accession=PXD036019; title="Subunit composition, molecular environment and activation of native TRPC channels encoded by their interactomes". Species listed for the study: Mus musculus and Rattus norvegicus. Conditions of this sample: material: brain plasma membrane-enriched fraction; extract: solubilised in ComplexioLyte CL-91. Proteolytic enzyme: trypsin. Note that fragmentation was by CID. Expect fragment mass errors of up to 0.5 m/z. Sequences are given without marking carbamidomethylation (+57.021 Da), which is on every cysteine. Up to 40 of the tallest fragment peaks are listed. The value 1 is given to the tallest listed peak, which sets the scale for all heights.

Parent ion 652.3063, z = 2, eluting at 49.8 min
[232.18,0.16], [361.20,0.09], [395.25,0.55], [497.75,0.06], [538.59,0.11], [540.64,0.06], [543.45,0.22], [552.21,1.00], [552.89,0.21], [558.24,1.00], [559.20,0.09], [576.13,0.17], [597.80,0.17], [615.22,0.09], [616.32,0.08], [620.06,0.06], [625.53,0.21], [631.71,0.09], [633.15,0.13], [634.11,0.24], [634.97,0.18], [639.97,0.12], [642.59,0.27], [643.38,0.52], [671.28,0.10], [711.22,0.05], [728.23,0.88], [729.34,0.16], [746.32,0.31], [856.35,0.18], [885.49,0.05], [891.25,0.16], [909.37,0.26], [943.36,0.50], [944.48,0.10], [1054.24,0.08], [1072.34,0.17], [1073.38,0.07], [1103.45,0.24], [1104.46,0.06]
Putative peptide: SLCSQGLYYGR, probability 99%
PTMs: only the fixed ones
Precursor mass error: -3.5 ppm
Explained intensity: 75%
Backbone bonds with an ion: 8 of 10
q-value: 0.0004
Observed mass: 1302.598 Da
Order not shown by the fragments: S1-L2, G10-R11
Assigned peaks: y4 558.24, y9++ 552.21, y6 728.23, y3 395.25, prec-H2O++ 643.38, y8 943.36, b7 746.32, b8 909.37, y9 1103.45, y7 856.35, b9 1072.34, b5 576.13, y2 232.18, y6 isotope 729.34, b8-H2O 891.25, b6 633.15, y8 isotope 944.48, y5 671.28, b3 361.20, b6-H2O 615.22, b9 isotope 1073.38, y9 isotope 1104.46, y6-NH3 711.22